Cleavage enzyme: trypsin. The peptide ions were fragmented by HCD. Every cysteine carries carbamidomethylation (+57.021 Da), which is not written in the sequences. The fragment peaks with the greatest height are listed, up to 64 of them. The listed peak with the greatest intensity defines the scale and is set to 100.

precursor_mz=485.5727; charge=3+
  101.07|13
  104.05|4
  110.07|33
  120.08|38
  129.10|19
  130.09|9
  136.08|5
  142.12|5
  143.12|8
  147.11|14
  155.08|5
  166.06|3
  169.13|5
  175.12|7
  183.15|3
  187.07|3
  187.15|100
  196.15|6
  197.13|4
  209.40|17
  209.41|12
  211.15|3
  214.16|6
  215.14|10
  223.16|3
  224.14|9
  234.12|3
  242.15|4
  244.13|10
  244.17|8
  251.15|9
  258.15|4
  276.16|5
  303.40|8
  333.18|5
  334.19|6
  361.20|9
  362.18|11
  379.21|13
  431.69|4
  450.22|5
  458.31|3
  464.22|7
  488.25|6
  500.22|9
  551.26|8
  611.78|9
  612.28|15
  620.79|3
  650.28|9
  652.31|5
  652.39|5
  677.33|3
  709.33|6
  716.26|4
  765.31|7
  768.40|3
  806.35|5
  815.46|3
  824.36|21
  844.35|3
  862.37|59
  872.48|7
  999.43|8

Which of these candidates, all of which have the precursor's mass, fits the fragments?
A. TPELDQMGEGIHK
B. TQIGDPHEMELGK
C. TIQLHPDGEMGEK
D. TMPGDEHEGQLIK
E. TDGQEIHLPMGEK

Answer: C, TIQLHPDGEMGEK. b and y ions matched to peaks: 3 for A, 2 for B, 13 for C, 3 for D and 5 for E.

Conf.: almost certain, 99%
Matched peaks: 147.11 y(1), 276.16 y(2), 333.18 y(3), 464.22 y(4), 650.28 y(6), 765.31 y(7), 862.37 y(8), 431.69 y(8)^2, 999.43 y(9), 500.22 y(9)^2, 620.79 y(11)^2, 677.33 y(12)^2, 215.14 b(2), 129.10 y(1)-18, 130.09 y(1)-17, 258.15 y(2)-18, 844.35 y(8)-18, 611.78 y(11)-18^2, 612.28 y(11)-17^2, 197.13 b(2)-18, 187.15 a(2), 187.07 int. GE, 214.16 int. IQ-28, 223.16 int. LH-28, 242.15 int. IQ, 251.15 int. LH, 379.21 int. QLH, 101.07 Imm-Q, 104.05 Imm-M, 110.07 Imm-H